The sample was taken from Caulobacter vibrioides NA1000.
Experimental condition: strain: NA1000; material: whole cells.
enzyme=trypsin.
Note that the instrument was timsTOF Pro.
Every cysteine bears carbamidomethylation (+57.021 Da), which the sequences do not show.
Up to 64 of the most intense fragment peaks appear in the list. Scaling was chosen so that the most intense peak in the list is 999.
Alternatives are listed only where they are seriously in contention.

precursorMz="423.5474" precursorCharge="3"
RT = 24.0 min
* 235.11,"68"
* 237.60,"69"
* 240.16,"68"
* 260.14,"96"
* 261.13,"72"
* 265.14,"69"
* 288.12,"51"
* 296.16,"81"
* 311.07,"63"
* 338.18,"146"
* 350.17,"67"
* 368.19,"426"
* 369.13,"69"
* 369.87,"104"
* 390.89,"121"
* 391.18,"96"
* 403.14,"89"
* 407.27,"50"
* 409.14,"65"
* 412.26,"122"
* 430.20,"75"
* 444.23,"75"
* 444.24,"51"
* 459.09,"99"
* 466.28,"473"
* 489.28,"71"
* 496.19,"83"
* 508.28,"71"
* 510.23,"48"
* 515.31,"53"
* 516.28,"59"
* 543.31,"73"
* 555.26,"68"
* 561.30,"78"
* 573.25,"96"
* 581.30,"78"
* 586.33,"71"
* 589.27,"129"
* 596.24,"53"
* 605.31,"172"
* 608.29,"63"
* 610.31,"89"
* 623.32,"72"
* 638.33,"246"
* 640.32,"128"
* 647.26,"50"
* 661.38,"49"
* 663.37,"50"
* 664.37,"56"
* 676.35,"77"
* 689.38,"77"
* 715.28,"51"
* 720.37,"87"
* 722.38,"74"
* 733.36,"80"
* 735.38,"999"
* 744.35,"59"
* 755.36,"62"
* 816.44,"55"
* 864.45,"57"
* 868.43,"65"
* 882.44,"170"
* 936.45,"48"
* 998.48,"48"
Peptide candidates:
1) VTADFPGDYRK (confident)
Mods: none
Calculated mass: 1267.6197 Da
Precursor error: +0.5 ppm
Matched intensity: 38%
Bonds covered: 5 of 10
From protein: Chemoreceptor McpA (mcpA, Q00986)
Organism: Caulobacter vibrioides
Precursor neutral mass: 1267.620 Da
Residues the ladder does not order: V1-D4, Y9-K11
Peak assignments:
* 466.28 = y3 +YRK
* 581.30 = y4 +D
* 638.33 = y5 +G
* 735.38 = y6 +P
* 368.19 = y6^2
* 882.44 = y7 +F
* 288.12 = internal TAD
* 589.27 = internal PGDYR